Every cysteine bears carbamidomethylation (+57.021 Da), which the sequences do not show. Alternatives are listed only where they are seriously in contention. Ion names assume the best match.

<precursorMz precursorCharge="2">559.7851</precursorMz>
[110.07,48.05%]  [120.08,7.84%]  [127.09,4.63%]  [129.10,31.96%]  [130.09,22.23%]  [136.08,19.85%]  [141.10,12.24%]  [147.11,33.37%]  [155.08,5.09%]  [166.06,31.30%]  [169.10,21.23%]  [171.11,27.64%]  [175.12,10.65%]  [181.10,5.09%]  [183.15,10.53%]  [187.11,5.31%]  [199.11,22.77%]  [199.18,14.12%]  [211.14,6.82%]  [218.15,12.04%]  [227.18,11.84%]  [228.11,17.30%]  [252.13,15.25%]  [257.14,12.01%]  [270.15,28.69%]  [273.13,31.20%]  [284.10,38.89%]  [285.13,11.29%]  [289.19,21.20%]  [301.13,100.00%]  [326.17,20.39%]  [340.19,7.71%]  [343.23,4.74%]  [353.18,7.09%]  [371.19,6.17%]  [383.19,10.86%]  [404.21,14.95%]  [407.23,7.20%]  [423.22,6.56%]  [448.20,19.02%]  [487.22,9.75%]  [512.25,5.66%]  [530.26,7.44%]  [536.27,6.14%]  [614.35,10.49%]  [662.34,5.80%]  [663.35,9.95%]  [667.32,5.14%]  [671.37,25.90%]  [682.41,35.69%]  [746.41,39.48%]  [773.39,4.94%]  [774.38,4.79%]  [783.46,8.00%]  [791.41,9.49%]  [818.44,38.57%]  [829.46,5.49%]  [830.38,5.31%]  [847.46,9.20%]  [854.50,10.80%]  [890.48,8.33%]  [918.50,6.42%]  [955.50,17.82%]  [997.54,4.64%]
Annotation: y1 +K 147.11, y2 +A 218.15, y3 +A 289.19, y4 +D 404.21, y6 +PL 614.35, y7 +G 671.37, y8 +F 818.44, y9 +H 955.50, b2 +YH 301.13, b3 +F 448.20, b7 830.38, y1-H2O 129.10, y1-NH3 130.09, a2 273.13, internal-GP-CO 127.09, internal-GP 155.08, internal-PL-CO 183.15, internal-PL 211.14, internal-HF-CO 257.14, internal-HF 285.13, internal-PLD 326.17, internal-LDAA 371.19, internal-GPLD 383.19, immonium H 110.07, immonium F 120.08, immonium Y 136.08
Candidate: YHFGPLDAAK (near certain, 99%)
Modifications: none | Formula: C53H75N13O14 | Theoretical neutral mass: 1117.5556 Da | Bond coverage: 8 of 9 | Measured neutral mass: 1117.556 Da

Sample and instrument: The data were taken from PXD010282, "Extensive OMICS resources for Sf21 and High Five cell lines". Organisms in this study: Spodoptera frugiperda and Trichoplusia ni. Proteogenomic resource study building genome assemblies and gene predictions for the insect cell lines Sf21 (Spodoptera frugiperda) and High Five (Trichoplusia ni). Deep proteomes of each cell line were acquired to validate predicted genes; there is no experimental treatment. Conditions of this sample: strain: Sf21; material: cells; extract: tryptic peptides, high pH reversed-phase prefractionated; method: MaxQuant Andromeda peak list, HCD FTMS. Protein digestion was performed with trypsin. Note that fragments of known charge are reported as if singly charged.